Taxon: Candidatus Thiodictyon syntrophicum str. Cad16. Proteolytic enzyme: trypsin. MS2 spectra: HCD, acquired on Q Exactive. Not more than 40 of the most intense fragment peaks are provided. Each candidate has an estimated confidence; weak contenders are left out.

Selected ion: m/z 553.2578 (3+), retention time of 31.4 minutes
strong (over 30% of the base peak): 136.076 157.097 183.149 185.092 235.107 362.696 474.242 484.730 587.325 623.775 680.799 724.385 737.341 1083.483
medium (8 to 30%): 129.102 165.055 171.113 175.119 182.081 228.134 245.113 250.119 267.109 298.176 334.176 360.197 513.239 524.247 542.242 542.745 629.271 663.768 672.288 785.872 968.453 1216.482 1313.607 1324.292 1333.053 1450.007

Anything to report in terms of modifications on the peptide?
Modifications to report: none.

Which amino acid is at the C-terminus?
Arginine, written R.

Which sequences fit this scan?
SPLNYDDEHLNNAR
Reliability: 0.99

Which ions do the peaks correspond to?
y11(2+) (680.799) | y4 (474.242) | y5 (587.325) | a2 (157.097) | b2 (185.092) | y6 (724.385) | y10(2+) (623.775) | imm. Y (136.076) | y12(2+) (737.341) | y8(2+) (484.730) | y9 (1083.483) | y6(2+) (362.696) | y1 (175.119) | y13(3+) (524.247) | b3 (298.176) | internal LN (228.134) | y9(2+)+i (542.745) | y3 (360.197) | internal EH (267.109) | y13(2+) (785.872) | y8 (968.453) | y9(2+) (542.242)